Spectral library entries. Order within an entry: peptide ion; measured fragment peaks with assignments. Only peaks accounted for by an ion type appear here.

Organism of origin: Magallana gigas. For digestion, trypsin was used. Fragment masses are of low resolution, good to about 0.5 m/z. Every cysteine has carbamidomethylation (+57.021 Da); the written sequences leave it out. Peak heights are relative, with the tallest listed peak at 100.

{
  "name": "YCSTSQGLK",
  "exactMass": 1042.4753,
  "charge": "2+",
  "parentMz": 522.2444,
  "peaks": {"296.17": [4, "a2"], "324.18": [36, "b2"], "411.21": [2, "b3"], "440.81": [8, "y8++"], "494.21": [2, "b4-H2O"], "513.11": [51, "precursor-H2O++"], "532.34": [3, "y5"], "633.33": [8, "y6"], "634.34": [3, "y6 isotope"], "702.50": [5, "y7-H2O"], "720.42": [100, "y7"], "721.42": [33, "y7 isotope"], "897.48": [21, "b8"], "898.47": [11, "b8 isotope"]}
}
Posterior probability: 99%

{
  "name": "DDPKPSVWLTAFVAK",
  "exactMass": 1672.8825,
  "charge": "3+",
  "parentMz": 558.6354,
  "peaks": {"231.12": [13, "b2"], "318.92": [5, "y6++"], "375.45": [19, "y7++"], "463.42": [38, "b8++"], "464.37": [18, "y4"], "468.50": [46, "y8++"], "482.17": [27, "y13+++"], "519.94": [100, "b9++"], "535.37": [31, "y5"], "570.52": [11, "b10++"], "596.98": [23, "b11-H2O++"], "605.94": [8, "b11++"], "636.41": [99, "y6"], "637.45": [35, "y6 isotope"], "679.51": [11, "b12++"], "722.70": [55, "y13++"], "729.12": [12, "b13++"], "731.49": [10, "y7-H2O"], "739.40": [45, "b7"], "740.40": [13, "b7 isotope"], "749.51": [29, "y7"], "750.51": [14, "y7 isotope"], "764.71": [12, "b14++"], "917.56": [5, "y8-H2O"], "925.45": [35, "b8"], "926.49": [14, "b8 isotope"]}
}
Posterior probability: 99%

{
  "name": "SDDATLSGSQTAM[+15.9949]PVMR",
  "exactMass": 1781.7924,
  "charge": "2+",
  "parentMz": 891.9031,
  "peaks": {"472.27": [5, "b5-H2O"], "502.30": [100, "y4"], "503.27": [20, "y4 isotope"], "585.22": [19, "b6-H2O"], "603.30": [7, "b6"], "649.34": [36, "y5"], "650.37": [10, "y5 isotope"], "672.32": [10, "b7-H2O"], "720.36": [17, "y6"], "721.40": [9, "y6 isotope"], "816.33": [6, "b9-H2O"], "821.44": [23, "y7"], "822.53": [12, "y7 isotope"], "883.00": [29, "precursor-H2O++"], "944.42": [5, "b10-H2O"], "949.46": [11, "y8"], "950.42": [7, "y8 isotope"], "962.43": [6, "b10"], "1036.47": [13, "y9"], "1037.54": [8, "y9 isotope"], "1045.39": [11, "b11-H2O"], "1063.43": [10, "b11"], "1093.47": [27, "y10"], "1094.55": [19, "y10 isotope"], "1116.45": [18, "b12-H2O"], "1134.43": [12, "b12"], "1163.52": [5, "y11-NH3"], "1180.54": [36, "y11"], "1181.54": [25, "y11 isotope"], "1263.54": [31, "b13-H2O"], "1264.55": [15, "b13-H2O isotope"], "1281.52": [45, "b13"], "1282.52": [27, "b13 isotope"], "1293.62": [9, "y12"], "1294.64": [7, "y12 isotope"], "1477.61": [7, "b15"], "1608.61": [5, "b16"], "1609.77": [6, "b16 isotope"]}
}
Posterior probability: 99%

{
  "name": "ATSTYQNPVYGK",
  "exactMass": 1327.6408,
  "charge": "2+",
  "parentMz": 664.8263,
  "peaks": {"367.30": [8, "y3"], "506.36": [6, "b5-H2O"], "524.20": [6, "b5"], "563.42": [15, "y5"], "564.36": [7, "y5 isotope"], "570.04": [21, "y10-H2O++"], "578.97": [19, "y10++"], "629.36": [10, "y11++"], "656.02": [100, "precursor-H2O++"], "677.47": [12, "y6"], "766.59": [6, "b7"], "805.40": [15, "y7"], "968.50": [8, "y8"], "969.59": [5, "y8 isotope"], "1125.54": [9, "b10"], "1126.58": [6, "b10 isotope"], "1156.67": [6, "y10"]}
}
Posterior probability: 99%

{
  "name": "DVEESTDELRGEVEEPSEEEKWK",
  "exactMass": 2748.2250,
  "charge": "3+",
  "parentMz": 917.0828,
  "peaks": {"516.94": [47, "y8++"], "645.94": [14, "y10++"], "680.92": [14, "b12++"], "695.64": [22, "y11++"], "850.43": [14, "b15-H2O++"], "859.28": [14, "b15++"], "866.75": [28, "y14++"], "879.14": [38, "y22+++"], "905.27": [35, "b8"], "906.07": [16, "b8 isotope"], "935.49": [14, "y7"], "987.74": [37, "y16++"], "1032.52": [99, "y8"], "1033.49": [59, "y8 isotope"], "1045.15": [22, "y17++"], "1095.77": [61, "y18++"], "1139.34": [100, "y19++"], "1161.56": [29, "y9"], "1162.61": [13, "y9 isotope"], "1174.48": [18, "b10"], "1203.81": [73, "y20++"], "1259.31": [26, "y21-H2O++"], "1268.40": [74, "y21++"], "1290.64": [25, "y10"], "1302.37": [13, "b22++"], "1360.61": [20, "b12"], "1361.56": [17, "b12 isotope"], "1588.70": [15, "b14"], "1717.84": [22, "b15"]}
}
Posterior probability: 99%